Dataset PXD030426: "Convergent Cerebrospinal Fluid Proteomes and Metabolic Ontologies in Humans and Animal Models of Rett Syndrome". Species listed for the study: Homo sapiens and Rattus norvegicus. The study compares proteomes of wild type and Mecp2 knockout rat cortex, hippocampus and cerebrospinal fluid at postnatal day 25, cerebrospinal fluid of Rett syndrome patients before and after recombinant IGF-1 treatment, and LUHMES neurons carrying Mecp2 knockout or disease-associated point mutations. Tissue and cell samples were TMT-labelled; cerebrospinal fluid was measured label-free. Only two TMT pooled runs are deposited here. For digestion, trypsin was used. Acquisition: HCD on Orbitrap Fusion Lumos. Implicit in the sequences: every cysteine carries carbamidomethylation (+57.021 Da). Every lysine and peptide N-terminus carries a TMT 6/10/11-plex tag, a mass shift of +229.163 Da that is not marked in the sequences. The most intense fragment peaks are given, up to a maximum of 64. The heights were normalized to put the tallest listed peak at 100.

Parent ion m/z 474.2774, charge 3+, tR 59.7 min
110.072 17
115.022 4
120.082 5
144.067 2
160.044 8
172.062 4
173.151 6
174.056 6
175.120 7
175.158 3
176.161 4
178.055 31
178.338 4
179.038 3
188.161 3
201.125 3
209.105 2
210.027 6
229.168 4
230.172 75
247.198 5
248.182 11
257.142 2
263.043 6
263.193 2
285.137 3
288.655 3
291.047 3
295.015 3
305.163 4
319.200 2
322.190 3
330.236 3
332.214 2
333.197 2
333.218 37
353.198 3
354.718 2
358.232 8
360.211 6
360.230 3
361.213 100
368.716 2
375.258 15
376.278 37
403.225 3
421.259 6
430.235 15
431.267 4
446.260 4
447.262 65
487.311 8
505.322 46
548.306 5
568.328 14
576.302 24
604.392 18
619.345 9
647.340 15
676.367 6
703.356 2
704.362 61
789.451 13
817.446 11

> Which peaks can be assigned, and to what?
whole tag 230.172, a1 330.236, b1 358.232, y1 376.278, y2-H2O 487.311, y2 505.322, a2 548.306, b2 576.302, y3 604.392, a3 619.345, b3 647.340, a4 676.367, b4 704.362, a5 789.451, b5 817.446

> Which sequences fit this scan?
QW(+31.99)AGLVEK 90%

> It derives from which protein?
Apolipoprotein E (APOE, P02649, Homo sapiens), residues 293 to 300.